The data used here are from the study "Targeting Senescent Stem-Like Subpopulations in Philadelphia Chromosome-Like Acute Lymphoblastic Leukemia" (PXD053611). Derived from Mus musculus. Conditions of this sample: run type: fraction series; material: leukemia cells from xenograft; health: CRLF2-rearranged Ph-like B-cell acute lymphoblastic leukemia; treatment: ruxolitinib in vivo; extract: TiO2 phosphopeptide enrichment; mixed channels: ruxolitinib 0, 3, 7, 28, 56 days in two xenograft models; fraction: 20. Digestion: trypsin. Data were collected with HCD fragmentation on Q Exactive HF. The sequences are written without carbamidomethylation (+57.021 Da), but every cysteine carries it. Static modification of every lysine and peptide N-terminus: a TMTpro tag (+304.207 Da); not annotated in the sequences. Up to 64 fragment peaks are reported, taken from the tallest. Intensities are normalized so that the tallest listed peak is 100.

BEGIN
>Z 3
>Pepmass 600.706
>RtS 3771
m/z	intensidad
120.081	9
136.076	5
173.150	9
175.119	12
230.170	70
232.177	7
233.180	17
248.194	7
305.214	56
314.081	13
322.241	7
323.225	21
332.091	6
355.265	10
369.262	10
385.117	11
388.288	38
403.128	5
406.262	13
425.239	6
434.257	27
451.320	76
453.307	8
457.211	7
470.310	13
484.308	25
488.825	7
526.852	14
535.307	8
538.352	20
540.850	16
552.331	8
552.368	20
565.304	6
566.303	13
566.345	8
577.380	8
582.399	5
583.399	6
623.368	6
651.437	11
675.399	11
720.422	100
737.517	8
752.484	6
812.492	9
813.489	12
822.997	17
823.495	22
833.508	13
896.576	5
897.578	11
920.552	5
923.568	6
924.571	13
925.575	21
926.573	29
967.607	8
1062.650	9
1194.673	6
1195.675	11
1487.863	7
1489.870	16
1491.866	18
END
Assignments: 451.320 (y1 +K), 566.345 (y2 +D), 623.368 (y3 +G), 720.422 (y4 +P), 833.508 (y5 +L), 434.257 (b1 +E), 535.307 (b2 +T), 967.607 (b3 +K), 484.308 (b3++), 540.850 (b4++ +L), 675.399 (b7++ +PGD), 406.262 (a1), 305.214 (whole tag)
Candidate: ETKLPGDK (near certain, 99%)
Chemical formula: C62[13C]21H141N13[15N]6O23
Monoisotopic mass: 1799.0974 Da
Protein's organism: Mus musculus